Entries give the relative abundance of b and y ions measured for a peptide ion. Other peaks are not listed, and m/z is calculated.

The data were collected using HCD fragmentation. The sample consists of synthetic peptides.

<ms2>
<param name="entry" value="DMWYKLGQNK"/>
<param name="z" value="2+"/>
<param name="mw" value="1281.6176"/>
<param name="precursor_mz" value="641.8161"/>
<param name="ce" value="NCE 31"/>
<mz_values>147.113 247.075 261.156 389.214 425.743 433.154 446.236 518.782 559.320 584.303 596.217 687.415 837.396 850.478 894.418 1022.476 1036.557 1136.519</mz_values>
<intensity_values>117 183 204 31 49 417 390 481 571 202 79 706 100 999 39 49 443 15</intensity_values>
<assignment>"y1+" "b2+" "y2+" "y3+" "y7++" "b3+" "y4+" "y8++" "y5+" "y9++" "b4+" "y6+" "b6+" "y7+" "b7+" "b8+" "y8+" "b9+"</assignment>
</ms2>

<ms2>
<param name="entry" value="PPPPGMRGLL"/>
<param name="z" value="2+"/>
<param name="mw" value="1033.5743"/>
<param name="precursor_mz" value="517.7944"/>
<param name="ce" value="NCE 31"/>
<mz_values>132.102 195.113 245.186 292.166 367.194 372.215 420.742 452.247 458.309 469.268 589.349 646.370 743.423 840.476 937.529</mz_values>
<intensity_values>14 166 1 1 6 241 999 4 4 862 5 46 371 597 127</intensity_values>
<assignment>"y1+" "b2+" "y2+" "b3+" "b7++" "y7++" "y8++" "b9++" "y4+" "y9++" "y5+" "y6+" "y7+" "y8+" "y9+"</assignment>
</ms2>

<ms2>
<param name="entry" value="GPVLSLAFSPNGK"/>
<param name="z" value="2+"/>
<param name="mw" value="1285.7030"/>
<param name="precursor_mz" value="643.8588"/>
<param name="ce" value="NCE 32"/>
<mz_values>147.113 155.081 204.134 254.150 318.177 367.234 415.230 454.266 502.262 567.350 615.348 638.387 649.330 720.367 785.456 833.452 872.488 920.484 1033.568 1132.636</mz_values>
<intensity_values>26 864 85 939 51 155 999 108 518 44 11 24 452 620 11 365 10 877 467 108</intensity_values>
<assignment>"y1+" "b2+" "y2+" "b3+" "y3+" "b4+" "y4+" "b5+" "y5+" "b6+" "y12++" "b7+" "y6+" "y7+" "b8+" "y8+" "b9+" "y9+" "y10+" "y11+"</assignment>
</ms2>

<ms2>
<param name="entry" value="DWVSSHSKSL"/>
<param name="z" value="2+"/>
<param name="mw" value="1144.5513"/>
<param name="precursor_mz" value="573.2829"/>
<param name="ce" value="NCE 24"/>
<mz_values>110.071 132.102 219.134 302.114 401.182 422.730 434.261 507.736 515.769 571.320 658.352 712.305 745.384 844.452 927.432 1014.464</mz_values>
<intensity_values>57 117 285 985 251 310 126 461 370 169 116 98 999 799 327 116</intensity_values>
<assignment>"imm H" "y1+" "y2+" "b2+" "b3+" "y8++" "y4+" "b9++" "y9++" "y5+" "y6+" "b6+" "y7+" "y8+" "b8+" "b9+"</assignment>
</ms2>

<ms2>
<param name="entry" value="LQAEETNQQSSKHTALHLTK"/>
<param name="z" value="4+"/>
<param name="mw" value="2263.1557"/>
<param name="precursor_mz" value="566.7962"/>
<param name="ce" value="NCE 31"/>
<mz_values>147.113 242.150 248.160 313.187 361.245 442.230 460.769 493.607 498.303 531.622 565.304 571.272 608.318 611.388 611.849 651.333 675.012 675.878 682.425 706.691 717.698 739.907 741.353 783.472 796.929 847.453 911.974 920.531 976.495</mz_values>
<intensity_values>270 939 252 148 98 65 115 33 126 51 137 76 237 78 367 244 999 224 105 255 81 136 49 146 309 471 421 74 86</intensity_values>
<assignment>"y1+" "b2+" "y2+" "b3+" "y3+" "b4+" "y8++" "y13+++" "y4+" "y14+++" "y15+++" "b5+" "y16+++" "y5+" "y11++" "y17+++" "y18+++" "y12++" "y6+" "b19+++" "y19+++" "y13++" "b13++" "y7+" "y14++" "y15++" "y16++" "y8+" "y17++"</assignment>
</ms2>

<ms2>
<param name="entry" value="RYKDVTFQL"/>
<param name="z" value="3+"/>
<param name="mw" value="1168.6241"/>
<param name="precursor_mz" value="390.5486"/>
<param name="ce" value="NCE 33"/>
<mz_values>132.102 282.150 320.172 331.685 382.208 448.267 455.743 563.294 662.362 763.410 910.478</mz_values>
<intensity_values>857 117 112 126 159 187 160 999 295 203 26</intensity_values>
<assignment>"y1+" "b4++" "b2+" "b5++" "b6++" "b3+" "b7++" "b4+" "b5+" "b6+" "b7+"</assignment>
</ms2>

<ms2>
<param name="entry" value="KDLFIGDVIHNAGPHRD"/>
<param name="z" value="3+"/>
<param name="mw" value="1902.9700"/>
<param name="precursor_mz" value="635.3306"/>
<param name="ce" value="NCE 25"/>
<mz_values>134.045 244.129 290.146 357.213 452.213 504.282 508.755 524.258 558.289 569.816 581.279 617.366 626.838 644.313 652.316 662.356 690.867 700.855 766.359 774.389 789.414 830.931 888.445 903.418 1001.567 1016.502</mz_values>
<intensity_values>100 205 72 165 396 159 81 93 323 264 244 87 487 531 246 227 113 529 373 514 173 454 999 116 165 78</intensity_values>
<assignment>"y1+" "b2+" "y2+" "b3+" "y8++" "b4+" "y9++" "y4+" "y10++" "b10++" "y5+" "b5+" "b11++" "y12++" "y6+" "b12++" "b13++" "y13++" "y7+" "y14++" "b7+" "y15++" "y16++" "y8+" "b9+" "y9+"</assignment>
</ms2>

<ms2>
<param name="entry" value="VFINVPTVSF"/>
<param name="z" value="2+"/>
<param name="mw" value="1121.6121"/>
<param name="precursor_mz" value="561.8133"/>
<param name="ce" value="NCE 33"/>
<mz_values>166.086 247.144 253.118 360.228 474.271 550.287 573.340</mz_values>
<intensity_values>999 343 887 132 376 455 437</intensity_values>
<assignment>"y1+" "b2+" "y2+" "b3+" "b4+" "y5+" "b5+"</assignment>
</ms2>

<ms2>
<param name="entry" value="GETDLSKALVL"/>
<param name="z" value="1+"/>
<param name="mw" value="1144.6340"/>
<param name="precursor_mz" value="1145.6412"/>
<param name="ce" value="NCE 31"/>
<mz_values>187.071 403.146 516.230 543.386 603.262 630.419 731.357 802.394 915.478 1014.547</mz_values>
<intensity_values>112 298 259 145 262 109 158 999 821 543</intensity_values>
<assignment>"b2+" "b4+" "b5+" "y5+" "b6+" "y6+" "b7+" "b8+" "b9+" "b10+"</assignment>
</ms2>

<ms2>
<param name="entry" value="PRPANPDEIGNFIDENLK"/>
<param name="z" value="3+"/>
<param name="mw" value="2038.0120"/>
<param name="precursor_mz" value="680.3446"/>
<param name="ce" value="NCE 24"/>
<mz_values>147.113 254.161 260.197 268.651 317.177 374.240 374.690 422.251 439.212 495.754 496.756 503.282 524.265 525.267 536.294 581.286 618.309 646.330 654.820 711.362 731.393 748.374 752.370 768.876 833.397 877.416 893.436 990.500 992.505 1047.522 1049.526 1161.565 1162.610 1291.653</mz_values>
<intensity_values>125 141 83 50 30 75 446 32 999 423 168 98 358 122 392 463 489 84 441 90 617 173 100 44 43 704 50 131 250 100 839 67 144 67</intensity_values>
<assignment>"y1+" "b2+" "y2+" "b5++" "b6++" "y3+" "b7++" "b4+" "b8++" "b9++" "y8++" "y4+" "b10++" "y9++" "b5+" "b11++" "y5+" "y11++" "b12++" "b13++" "y6+" "b7+" "y13++" "b14++" "b15++" "b8+" "y16++" "b9+" "y8+" "b10+" "y9+" "b11+" "y10+" "y11+"</assignment>
</ms2>

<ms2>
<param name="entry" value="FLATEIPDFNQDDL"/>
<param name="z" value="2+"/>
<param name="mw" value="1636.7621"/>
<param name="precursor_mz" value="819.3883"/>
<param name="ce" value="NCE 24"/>
<mz_values>132.102 247.129 261.160 332.197 362.156 433.245 490.214 562.287 604.257 675.371 751.326 887.451 963.405 1034.519 1076.490 1148.562 1205.532 1276.621</mz_values>
<intensity_values>28 76 114 42 31 26 30 238 93 284 34 13 999 44 69 18 24 19</intensity_values>
<assignment>"y1+" "y2+" "b2+" "b3+" "y3+" "b4+" "y4+" "b5+" "y5+" "b6+" "y6+" "b8+" "y8+" "b9+" "y9+" "b10+" "y10+" "b11+"</assignment>
</ms2>

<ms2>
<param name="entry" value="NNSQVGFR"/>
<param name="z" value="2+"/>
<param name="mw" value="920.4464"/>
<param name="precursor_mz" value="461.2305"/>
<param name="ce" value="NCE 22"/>
<mz_values>175.119 229.093 303.672 316.125 322.187 347.188 379.209 404.209 478.277 543.252 606.336 693.368 807.411</mz_values>
<intensity_values>91 569 15 143 87 38 864 110 569 110 448 999 42</intensity_values>
<assignment>"y1+" "b2+" "y5++" "b3+" "y2+" "y6++" "y3+" "y7++" "y4+" "b5+" "y5+" "y6+" "y7+"</assignment>
</ms2>

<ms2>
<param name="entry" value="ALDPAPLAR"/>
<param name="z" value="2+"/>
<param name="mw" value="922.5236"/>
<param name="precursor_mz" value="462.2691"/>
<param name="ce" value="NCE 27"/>
<mz_values>175.119 185.128 228.650 246.156 264.169 300.155 312.695 359.240 370.208 397.208 456.293 468.245 527.330 565.298 624.383 739.410 852.494</mz_values>
<intensity_values>14 313 57 6 24 216 378 8 131 8 330 9 85 2 999 375 3</intensity_values>
<assignment>"y1+" "b2+" "y4++" "y2+" "y5++" "b3+" "y6++" "y3+" "y7++" "b4+" "y4+" "b5+" "y5+" "b6+" "y6+" "y7+" "y8+"</assignment>
</ms2>

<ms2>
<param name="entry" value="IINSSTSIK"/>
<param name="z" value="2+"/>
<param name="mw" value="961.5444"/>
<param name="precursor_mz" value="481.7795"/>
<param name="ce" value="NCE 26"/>
<mz_values>147.113 227.175 260.197 341.218 347.229 368.695 425.237 428.250 448.277 535.309 622.341 736.384 849.468</mz_values>
<intensity_values>20 228 7 30 17 8 34 5 16 39 117 999 168</intensity_values>
<assignment>"y1+" "b2+" "y2+" "b3+" "y3+" "y7++" "y8++" "b4+" "y4+" "y5+" "y6+" "y7+" "y8+"</assignment>
</ms2>